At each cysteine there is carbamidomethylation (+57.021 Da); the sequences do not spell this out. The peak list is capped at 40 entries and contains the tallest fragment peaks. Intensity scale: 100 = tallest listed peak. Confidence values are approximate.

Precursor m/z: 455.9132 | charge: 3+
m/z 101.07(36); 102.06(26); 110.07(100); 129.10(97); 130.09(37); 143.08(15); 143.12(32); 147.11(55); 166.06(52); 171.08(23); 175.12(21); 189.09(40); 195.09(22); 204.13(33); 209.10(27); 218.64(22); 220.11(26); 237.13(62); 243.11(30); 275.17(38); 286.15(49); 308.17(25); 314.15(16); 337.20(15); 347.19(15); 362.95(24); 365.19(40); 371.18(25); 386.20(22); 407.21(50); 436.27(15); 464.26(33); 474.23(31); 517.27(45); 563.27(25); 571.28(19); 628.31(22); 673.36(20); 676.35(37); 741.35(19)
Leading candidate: VAHGVQTGVNQAGK
Match confidence: very likely, 95%
Other candidates: none found
Mods: none | Calculated mass: 1364.7161 Da | Precursor mass error: +1.2 ppm | Explained intensity: 49% | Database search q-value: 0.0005 | Protein match: Suprabasin (Sbsn, A0ABK0L4P5) | Species: Rattus norvegicus
Labelled peaks: y1 at 147.11, y2 at 204.13, y3 at 275.17, y5 at 517.27, y7 at 673.36, b3 at 308.17, b4 at 365.19, b5 at 464.26, y1-H2O at 129.10, y1-NH3 at 130.09, y4-NH3 at 386.20, a2 at 143.12, a4 at 337.20, a5 at 436.27, int(NQA) at 314.15, imm Q at 101.07, imm H at 110.07

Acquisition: Taxon: Rattus norvegicus. Sample details: method: nanoLC-MS/MS, data-dependent acquisition, label-free. Cleaved with trypsin.